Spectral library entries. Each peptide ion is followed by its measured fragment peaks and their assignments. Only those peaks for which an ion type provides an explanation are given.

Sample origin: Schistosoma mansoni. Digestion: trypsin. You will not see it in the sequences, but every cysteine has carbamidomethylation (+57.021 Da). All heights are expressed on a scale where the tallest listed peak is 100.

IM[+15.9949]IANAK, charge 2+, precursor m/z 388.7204
84.081	24	imm. K-NH3
86.097	100	imm. L/I
104.053	3	imm. M
129.102	22	y1-H2O
130.086	8	y1-NH3
147.113	11	y1
197.128	6	b2-CH4SO
218.150	4	y2
261.127	5	b2
332.193	7	y3
403.229	14	y4
516.314	19	y5
599.350	11	y6-CH4SO
663.347	9	y6
ID confidence: confident